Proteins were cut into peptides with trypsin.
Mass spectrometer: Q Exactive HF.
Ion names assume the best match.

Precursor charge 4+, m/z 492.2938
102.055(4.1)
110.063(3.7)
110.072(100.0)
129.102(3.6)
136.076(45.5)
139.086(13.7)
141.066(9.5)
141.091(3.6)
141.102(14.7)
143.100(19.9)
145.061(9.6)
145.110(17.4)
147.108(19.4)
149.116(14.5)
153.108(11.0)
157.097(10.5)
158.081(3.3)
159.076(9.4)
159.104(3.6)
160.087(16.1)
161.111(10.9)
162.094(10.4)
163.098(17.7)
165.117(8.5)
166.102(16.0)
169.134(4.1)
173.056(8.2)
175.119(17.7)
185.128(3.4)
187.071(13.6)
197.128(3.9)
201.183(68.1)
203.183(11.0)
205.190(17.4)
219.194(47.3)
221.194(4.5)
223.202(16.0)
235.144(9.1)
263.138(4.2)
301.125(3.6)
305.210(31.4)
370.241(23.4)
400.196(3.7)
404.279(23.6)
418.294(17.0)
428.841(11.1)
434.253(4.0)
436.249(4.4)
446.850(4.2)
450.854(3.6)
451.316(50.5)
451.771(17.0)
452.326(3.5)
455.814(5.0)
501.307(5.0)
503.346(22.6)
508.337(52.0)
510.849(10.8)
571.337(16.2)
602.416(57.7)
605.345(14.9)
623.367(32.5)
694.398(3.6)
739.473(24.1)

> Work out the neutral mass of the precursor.
1965.146 Da; that is (m/z − 1.00728) times 4.

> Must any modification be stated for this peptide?
Yes, the peptide bears an iTRAQ 8-plex tag on the N-terminus and an iTRAQ 8-plex tag on K13.

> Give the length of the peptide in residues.
It contains 13 residues.

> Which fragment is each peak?
ion	m/z
y1+ +K[iTRAQ8plex]	451.316
y2+ +G	508.337
y3+ +D	623.367
y4+ +A	694.398
b1+ +[iTRAQ8plex]-V	404.279
b2+ +V	503.346
b3+ +V	602.416
b4+ +H	739.473
b4++	370.241
b5++ +Y	451.771
b6++ +V	501.307
b8-H2O++	571.337
int. VG-CO	129.102
int. GT-H2O	141.066
int. DG-CO	145.061
int. VG	157.097
int. GT	159.076
int. DG	173.056
int. LA	185.128
int. AD	187.071
int. YV-CO	235.144
int. YV	263.138
int. VHY	400.196
immonium H	110.072
immonium Y	136.076
cleaved tag	305.210

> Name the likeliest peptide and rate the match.
[iTRAQ8plex]-VVVHYVGTLADGK[iTRAQ8plex] [99%]

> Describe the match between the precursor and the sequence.
The theoretical value, m/z 492.2950, yields a relative error of -2.4 ppm.

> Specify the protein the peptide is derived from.
peptidylprolyl isomerase (A0A3Q1FX87), residues 53 to 65.

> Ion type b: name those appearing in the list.
b1, b2, b3, b4, b5 and b6.

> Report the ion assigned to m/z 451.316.
It is y1+ at m/z 451.316: the last residue (K), charge 1+.